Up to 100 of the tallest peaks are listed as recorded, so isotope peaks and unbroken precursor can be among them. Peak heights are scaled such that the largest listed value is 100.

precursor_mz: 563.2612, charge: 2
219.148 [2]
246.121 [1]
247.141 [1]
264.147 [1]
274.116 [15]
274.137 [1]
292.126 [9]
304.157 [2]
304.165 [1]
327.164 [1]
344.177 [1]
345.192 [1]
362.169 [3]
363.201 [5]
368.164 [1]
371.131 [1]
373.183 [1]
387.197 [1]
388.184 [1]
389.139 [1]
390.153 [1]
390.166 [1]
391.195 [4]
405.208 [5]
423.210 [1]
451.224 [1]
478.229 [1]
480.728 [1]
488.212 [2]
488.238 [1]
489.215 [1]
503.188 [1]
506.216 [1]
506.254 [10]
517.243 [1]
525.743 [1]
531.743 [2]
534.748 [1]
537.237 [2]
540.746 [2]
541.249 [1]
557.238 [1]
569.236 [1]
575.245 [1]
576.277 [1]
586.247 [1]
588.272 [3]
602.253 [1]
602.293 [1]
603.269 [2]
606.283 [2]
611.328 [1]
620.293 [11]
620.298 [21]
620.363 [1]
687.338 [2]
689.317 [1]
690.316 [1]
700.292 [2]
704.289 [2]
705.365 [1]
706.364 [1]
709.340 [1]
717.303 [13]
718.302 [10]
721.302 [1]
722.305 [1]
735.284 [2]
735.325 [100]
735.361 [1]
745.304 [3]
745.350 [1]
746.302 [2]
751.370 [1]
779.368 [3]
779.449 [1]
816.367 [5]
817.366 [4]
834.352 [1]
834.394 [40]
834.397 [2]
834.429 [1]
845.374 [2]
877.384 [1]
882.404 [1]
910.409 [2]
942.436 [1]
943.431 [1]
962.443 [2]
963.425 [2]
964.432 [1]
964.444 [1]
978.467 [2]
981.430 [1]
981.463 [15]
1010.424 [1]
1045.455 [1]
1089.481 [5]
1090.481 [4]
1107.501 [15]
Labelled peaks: y2+ (304.165), y3+ (405.208), y4+ (506.254), y5+ (620.298), y6+ (735.325), y6++ (368.164), y7+ (834.394), y8+ (981.463), y9++ (534.748), b3+ (292.126), b4+ (391.195), b5+ (506.216), b7+ (721.302), b9+ (978.467), y3-H2O+ (387.197), y3-NH3+ (388.184), y4-H2O+ (488.238), y5-H2O+ (602.293), y5-NH3+ (603.269), y6-H2O+ (717.303), y7-H2O+ (816.367), y8-NH3+ (964.444), y9-H2O++ (525.743), b3-H2O+ (274.116), b4-H2O+ (373.183), b5-H2O+ (488.212), b6-H2O+ (602.253), b7-NH3+ (704.289), b9-H2O++ (480.728), a4+ (363.201), a5+ (478.229), internal FVD (362.169), b5-H2O+ isotope (489.215), y6-H2O+ isotope (718.302), b7+ isotope (722.305), y7-H2O+ isotope (817.366)
Assignment: GSFVDNTTRE (confident, 99%)
Mods: none
Molecular formula: C46H72N14O19
Monoisotopic mass: 1124.5098 Da
Intensity explained: 73%
Backbone bonds with an ion: 9 of 9
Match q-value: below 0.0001
Protein: Enoyl-[acyl-carrier-protein] reductase [NADH] (fabI, A0A0H3CEH0)
Location: 111-120
Taxon: Caulobacter vibrioides
Neutral mass: 1124.508 Da

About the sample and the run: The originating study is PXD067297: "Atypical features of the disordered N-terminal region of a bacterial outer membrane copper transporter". Species of origin: Caulobacter vibrioides NA1000. Experimental condition: strain: NA1000; medium: PYE. Protein cleavage by trypsin. Acquired on timsTOF Pro.